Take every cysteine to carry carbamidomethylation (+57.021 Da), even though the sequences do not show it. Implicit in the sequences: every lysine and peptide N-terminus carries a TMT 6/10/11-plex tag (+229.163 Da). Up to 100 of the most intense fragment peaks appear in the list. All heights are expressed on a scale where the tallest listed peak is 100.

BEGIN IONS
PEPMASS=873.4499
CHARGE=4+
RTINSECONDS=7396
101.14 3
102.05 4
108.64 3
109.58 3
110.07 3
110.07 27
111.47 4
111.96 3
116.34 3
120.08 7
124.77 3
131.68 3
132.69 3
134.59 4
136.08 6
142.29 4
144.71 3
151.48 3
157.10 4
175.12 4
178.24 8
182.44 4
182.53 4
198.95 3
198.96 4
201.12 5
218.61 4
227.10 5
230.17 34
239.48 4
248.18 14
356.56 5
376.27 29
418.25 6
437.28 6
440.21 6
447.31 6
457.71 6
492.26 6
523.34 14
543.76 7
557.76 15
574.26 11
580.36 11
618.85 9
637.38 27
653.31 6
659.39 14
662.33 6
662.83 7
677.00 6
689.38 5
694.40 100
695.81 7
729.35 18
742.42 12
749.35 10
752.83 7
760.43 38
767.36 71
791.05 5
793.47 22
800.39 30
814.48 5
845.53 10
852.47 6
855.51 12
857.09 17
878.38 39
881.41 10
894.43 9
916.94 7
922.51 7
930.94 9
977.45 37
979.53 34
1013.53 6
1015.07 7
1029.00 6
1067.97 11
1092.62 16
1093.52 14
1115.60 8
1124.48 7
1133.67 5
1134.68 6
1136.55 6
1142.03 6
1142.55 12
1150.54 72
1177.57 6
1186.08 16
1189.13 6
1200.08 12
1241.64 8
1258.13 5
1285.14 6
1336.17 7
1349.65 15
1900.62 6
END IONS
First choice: GSNTCEVHFENTRVPVENVLGEVGGGFK (99%)
Modifications: only the fixed ones
Error: -0.3 ppm
Share of listed intensity explained: 65%
Bond coverage: 22 of 27
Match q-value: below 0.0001
Source protein: Acyl-CoA dehydrogenase family member 9 (ACAD9, A0ABI7WV24)
Taxon: Felis catus
Observed mass: 3489.770 Da
Peak assignments:
E immonium: 102.05
H immonium: 110.07
F immonium: 120.08
internal VG: 157.10
cleaved tag: 230.17
y1: 376.27
internal PVEN: 440.21
y2: 523.34
b8 2+: 557.76
y3: 580.36
y4: 637.38
b15 3+: 653.31
y5: 694.40
b10 2+: 695.81
b17 3+: 729.35
b5: 749.35
b11 2+: 752.83
b18 3+: 767.36
y6: 793.47
b19 3+: 800.39
b21 3+: 857.09
b6: 878.38
b13 2+: 881.41
y7: 922.51
b14 2+: 930.94
b7: 977.45
y8: 979.53
b16 2+: 1029.00
y9: 1092.62
b17 2+: 1093.52
y19 2+: 1115.60
b18-NH3 2+: 1142.03
b18 2+: 1150.54
y20 2+: 1189.13
b19 2+: 1200.08
b21 2+: 1285.14
b22 2+: 1349.65

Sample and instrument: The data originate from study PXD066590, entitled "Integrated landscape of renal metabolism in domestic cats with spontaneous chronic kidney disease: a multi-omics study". Species sampled: Felis catus. Sample conditions: material: kidney cortex. The proteins had been digested by trypsin. Instrument of acquisition: Orbitrap Fusion Lumos.